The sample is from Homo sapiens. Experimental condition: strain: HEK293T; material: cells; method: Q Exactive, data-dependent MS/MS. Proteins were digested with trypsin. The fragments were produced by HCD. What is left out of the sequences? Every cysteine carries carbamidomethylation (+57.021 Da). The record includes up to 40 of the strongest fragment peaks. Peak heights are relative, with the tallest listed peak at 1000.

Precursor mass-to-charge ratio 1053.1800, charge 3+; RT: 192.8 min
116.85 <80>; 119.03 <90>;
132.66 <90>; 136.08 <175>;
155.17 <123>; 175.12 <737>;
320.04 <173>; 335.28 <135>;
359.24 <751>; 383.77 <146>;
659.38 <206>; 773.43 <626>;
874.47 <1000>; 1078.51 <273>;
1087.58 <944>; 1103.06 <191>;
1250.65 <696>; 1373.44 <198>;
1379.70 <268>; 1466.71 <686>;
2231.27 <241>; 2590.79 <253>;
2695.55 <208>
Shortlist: {"QTAEESGITN[+0.9840]SASSTLLSEYNVTNNSVALR": "55%", "QTAEESGITNSASSTLLSEYNVTNNSVALR via the M+1 peak": "20%", "Q[+0.9840]TAEESGITNSASSTLLSEYNVTNNSVALR": "20%"}
Protein: Cell division cycle 5-like protein (CDC5L, Q99459) | Location: 322-351 | Organism: Homo sapiens | Measured neutral mass: 3156.518 Da
Peak labels (first sequence):
ion	m/z
imm. Y	136.08
y1	175.12
y3	359.24
y6	659.38
y7	773.43
y8	874.47
y10	1087.58
y11	1250.65
y12	1379.70
y13	1466.71